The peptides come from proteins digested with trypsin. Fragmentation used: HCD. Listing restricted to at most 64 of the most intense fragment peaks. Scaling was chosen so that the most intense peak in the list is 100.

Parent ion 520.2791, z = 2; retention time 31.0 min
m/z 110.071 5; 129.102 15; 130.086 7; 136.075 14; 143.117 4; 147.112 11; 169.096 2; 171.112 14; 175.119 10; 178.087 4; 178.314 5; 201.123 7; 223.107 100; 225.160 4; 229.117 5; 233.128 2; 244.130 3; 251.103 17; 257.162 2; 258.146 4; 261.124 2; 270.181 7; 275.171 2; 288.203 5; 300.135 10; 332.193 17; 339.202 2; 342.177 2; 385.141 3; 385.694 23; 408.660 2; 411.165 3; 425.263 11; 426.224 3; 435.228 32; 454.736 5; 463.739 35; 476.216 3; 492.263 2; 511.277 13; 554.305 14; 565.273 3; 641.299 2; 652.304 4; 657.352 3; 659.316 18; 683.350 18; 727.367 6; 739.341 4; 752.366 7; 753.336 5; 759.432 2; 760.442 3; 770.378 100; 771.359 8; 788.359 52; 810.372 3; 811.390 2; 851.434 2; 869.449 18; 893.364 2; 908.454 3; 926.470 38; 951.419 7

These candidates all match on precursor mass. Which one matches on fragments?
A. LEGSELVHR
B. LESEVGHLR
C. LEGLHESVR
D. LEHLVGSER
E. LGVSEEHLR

It is E, LGVSEEHLR. Matched ions (b and y): 3 for A, 6 for B, 3 for C, 3 for D and 15 for E.

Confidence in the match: 99%
Matched peaks:
| m/z | ion |
|---|---|
| 175.119 | y1 |
| 288.203 | y2 |
| 425.263 | y3 |
| 554.305 | y4 |
| 683.350 | y5 |
| 342.177 | y5²⁺ |
| 770.378 | y6 |
| 385.694 | y6²⁺ |
| 869.449 | y7 |
| 435.228 | y7²⁺ |
| 926.470 | y8 |
| 463.739 | y8²⁺ |
| 171.112 | b2 |
| 270.181 | b3 |
| 752.366 | b7 |
| 851.434 | y7-H2O |
| 426.224 | y7-H2O²⁺ |
| 908.454 | y8-H2O |
| 454.736 | y8-H2O²⁺ |
| 339.202 | b4-H2O |
| 143.117 | a2 |
| 511.277 | precursor-H2O²⁺ |
| 244.130 | GVS internal |
| 110.071 | Imm-H |